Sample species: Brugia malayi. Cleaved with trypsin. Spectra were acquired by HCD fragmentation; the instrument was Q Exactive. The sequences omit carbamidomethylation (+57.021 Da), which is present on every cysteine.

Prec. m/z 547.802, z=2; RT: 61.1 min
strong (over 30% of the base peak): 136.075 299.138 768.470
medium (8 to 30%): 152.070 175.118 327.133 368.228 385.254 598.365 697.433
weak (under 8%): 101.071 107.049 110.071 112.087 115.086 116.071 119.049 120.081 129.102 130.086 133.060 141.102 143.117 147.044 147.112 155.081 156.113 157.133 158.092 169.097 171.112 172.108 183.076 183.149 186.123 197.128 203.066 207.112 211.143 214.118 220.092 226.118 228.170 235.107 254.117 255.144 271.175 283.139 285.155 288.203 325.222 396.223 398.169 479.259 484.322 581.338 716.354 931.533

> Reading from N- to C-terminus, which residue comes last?
That is arginine (R).

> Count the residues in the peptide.
Residue count: 9.

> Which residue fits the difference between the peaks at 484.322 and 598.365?
A difference of 114.043 is observed; it matches asparagine (N), residue mass 114.043.

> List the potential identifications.
YYAVNVPLR
Chance of being right: 0.99

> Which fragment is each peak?
- 112.087: immonium R-NH3
- 136.075: immonium Y
- 143.117: int(AV-CO)
- 158.092: y1-NH3
- 171.112: int(AV)
- 175.118: y1
- 183.149: int(PL-CO)
- 186.123: int(VN-CO)
- 197.128: int(VP)
- 207.112: int(YA-CO)
- 211.143: int(PL)
- 214.118: int(VN)
- 235.107: int(YA)
- 271.175: y2-NH3
- 285.155: int(AVN)
- 288.203: y2
- 299.138: a2
- 327.133: b2
- 368.228: y3-NH3
- 385.254: y3
- 398.169: b3
- 484.322: y4
- 581.338: y5-NH3
- 598.365: y5
- 697.433: y6
- 768.470: y7
- 931.533: y8

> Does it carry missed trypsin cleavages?
Zero missed sites.

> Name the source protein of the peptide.
Histone deacetylase (Bma-hda-1, A0A0H5S053), residues 221 to 229.

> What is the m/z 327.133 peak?
The m/z 327.133 peak is b2, meaning the first 2 residues (YY), charge 1+.